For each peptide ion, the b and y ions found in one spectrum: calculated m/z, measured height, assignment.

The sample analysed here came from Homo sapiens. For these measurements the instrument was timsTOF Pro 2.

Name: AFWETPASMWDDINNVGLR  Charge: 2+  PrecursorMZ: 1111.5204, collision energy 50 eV
1) 345.224  61% = y3
2) 405.192  100% = b3
3) 444.293  22% = y4
4) 534.235  40% = b4
5) 558.336  38% = y5
6) 635.282  40% = b5
7) 672.379  82% = y6
8) 732.335  29% = b6
9) 785.463  44% = y7
10) 890.404  32% = b8
11) 900.490  39% = y8
12) 1015.517  53% = y9
13) 1201.596  29% = y10
14) 1207.524  30% = b10
15) 1332.636  19% = y11
16) 1587.758  43% = y14

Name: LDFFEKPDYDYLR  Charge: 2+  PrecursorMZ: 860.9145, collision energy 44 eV
1) 229.118  48% = b2
2) 376.187  61% = b3
3) 451.266  31% = y3
4) 523.255  26% = b4
5) 566.293  25% = y4
6) 652.298  24% = b5
7) 729.357  57% = y5
8) 844.384  24% = y6
9) 941.436  100% = y7
10) 992.472  15% = b8
11) 1069.531  23% = y8
12) 1198.574  30% = y9
13) 1270.563  19% = b10
14) 1345.642  20% = y10

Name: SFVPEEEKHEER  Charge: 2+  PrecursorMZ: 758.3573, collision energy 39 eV
1) 334.176  75% = b3
2) 431.229  37% = b4
3) 570.263  100% = y4
4) 827.401  32% = y6
5) 956.443  22% = y7
6) 1182.539  11% = y9

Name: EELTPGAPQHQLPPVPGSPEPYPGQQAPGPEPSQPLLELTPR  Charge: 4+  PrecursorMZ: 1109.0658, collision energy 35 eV
1) 615.346  63% = y5
2) 625.859  74% = y11^2
3) 651.328  67% = b12^2
4) 728.430  62% = y6
5) 738.906  77% = y13^2
6) 748.381  85% = b14^2
7) 797.915  100% = b15^2
8) 815.944  68% = y15^2
9) 851.462  85% = y16^2
10) 938.567  96% = y8
11) 1056.558  75% = y20^2
12) 1161.574  71% = b22^2
13) 1302.640  85% = b25^2
14) 1402.188  47% = b27^2
15) 1533.827  47% = y14
16) 1630.880  59% = y15

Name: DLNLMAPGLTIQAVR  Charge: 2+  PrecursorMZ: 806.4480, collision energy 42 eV
1) 343.161  30% = b3
2) 345.224  24% = y3
3) 456.245  53% = b4
4) 473.283  38% = y4
5) 586.367  21% = y5
6) 587.286  43% = b5
7) 658.323  9% = b6
8) 687.415  55% = y6
9) 800.499  30% = y7
10) 857.520  14% = y8
11) 954.573  100% = y9
12) 1025.610  56% = y10
13) 1156.651  47% = y11
14) 1269.735  15% = y12

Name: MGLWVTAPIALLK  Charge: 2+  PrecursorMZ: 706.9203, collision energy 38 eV
1) 373.281  31% = y3
2) 444.318  52% = y4
3) 488.233  33% = b4
4) 557.402  83% = y5
5) 587.301  44% = b5
6) 654.455  100% = y6
7) 688.349  42% = b6
8) 725.492  58% = y7
9) 826.540  96% = y8
10) 925.608  37% = y9
11) 1111.687  30% = y10

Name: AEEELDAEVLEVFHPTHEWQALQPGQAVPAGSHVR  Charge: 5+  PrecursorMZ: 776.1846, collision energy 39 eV
1) 330.130  56% = b3
2) 362.198  36% = y7^2
3) 411.246  21% = y3
4) 459.172  38% = b4
5) 555.300  20% = y5
6) 572.256  38% = b5
7) 588.318  31% = y12^2
8) 626.337  22% = y6
9) 723.390  100% = y7
10) 758.320  27% = b7
11) 822.458  19% = y8
12) 887.363  16% = b8
13) 893.495  19% = y9
14) 973.960  6% = b17^2
15) 986.431  18% = b9
16) 1078.575  13% = y11
17) 1131.521  67% = b19^2
18) 1175.628  12% = y12

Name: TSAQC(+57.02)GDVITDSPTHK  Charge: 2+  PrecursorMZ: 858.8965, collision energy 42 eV
1) 388.183  43% = b4
2) 482.272  66% = y4
3) 569.304  100% = y5
4) 785.379  61% = y7
5) 819.330  49% = b8
6) 898.463  37% = y8
7) 932.414  74% = b9
8) 1033.462  42% = b10

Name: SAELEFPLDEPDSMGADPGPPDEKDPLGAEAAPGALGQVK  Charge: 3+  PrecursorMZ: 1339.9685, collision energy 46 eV
1) 530.246  100% = b5
2) 769.457  23% = y8
3) 840.494  21% = y9
4) 1107.574  79% = y23^2
5) 1111.611  28% = y12
6) 1338.153  77% = y28^2

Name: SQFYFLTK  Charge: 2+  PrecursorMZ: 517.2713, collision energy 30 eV
1) 248.160  44% = y2
2) 361.245  100% = y3
3) 363.166  36% = b3
4) 508.313  76% = y4
5) 671.376  93% = y5
6) 673.298  51% = b5
7) 818.445  87% = y6
8) 887.430  25% = b7

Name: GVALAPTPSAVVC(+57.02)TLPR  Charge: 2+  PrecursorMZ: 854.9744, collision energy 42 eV
1) 272.172  87% = y2
2) 341.218  50% = b4
3) 385.256  79% = y3
4) 412.255  95% = b5
5) 486.303  70% = y4
6) 610.356  77% = b7
7) 646.334  41% = y5
8) 745.403  72% = y6
9) 844.471  81% = y7
10) 915.508  67% = y8
11) 1002.540  60% = y9
12) 1099.593  76% = y10
13) 1200.641  31% = y11
14) 1297.693  61% = y12
15) 1368.730  100% = y13